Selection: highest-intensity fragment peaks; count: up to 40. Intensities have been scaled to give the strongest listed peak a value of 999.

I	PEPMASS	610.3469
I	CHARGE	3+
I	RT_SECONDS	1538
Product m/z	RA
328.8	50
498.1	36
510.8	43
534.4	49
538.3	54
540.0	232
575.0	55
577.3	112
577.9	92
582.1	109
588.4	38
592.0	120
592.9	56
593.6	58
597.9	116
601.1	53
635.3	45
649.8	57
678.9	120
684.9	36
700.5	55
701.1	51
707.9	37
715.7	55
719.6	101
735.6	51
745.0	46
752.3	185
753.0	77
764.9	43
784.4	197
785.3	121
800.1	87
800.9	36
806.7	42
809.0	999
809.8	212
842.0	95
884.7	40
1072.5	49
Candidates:
- VILFSHLGKVKTDEDK (very high)
Formula: C83H137N21O25
Backbone bonds with an ion: 6 of 15
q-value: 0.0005
Source protein: Phosphoglycerate kinase (pgk, A0A2T5IN96)
Position in protein: 54-69
Species: Trichococcus patagoniensis
Order not shown by the fragments: V1-I2, H6-E14
Peaks accounted for: 540.0 y14+++, 635.3 y11++, 678.9 y12++, 752.3 y13++, 784.4 b14++, 800.1 y14-H2O++, 809.0 y14++, 842.0 b15++

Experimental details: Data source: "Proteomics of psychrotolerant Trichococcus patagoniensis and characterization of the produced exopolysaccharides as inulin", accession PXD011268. Organism(s): Trichococcus patagoniensis. Sample conditions: strain: DSM 18806T; material: cells; treatment: growth at 0 °C; extract: French press lysate, in-gel tryptic digest; fraction: gel slice c. The peptides come from proteins digested with trypsin. The instrument in this experiment was LTQ Orbitrap; ions were fragmented by CID. Low-resolution MS/MS; allow 0.5 m/z on fragment masses.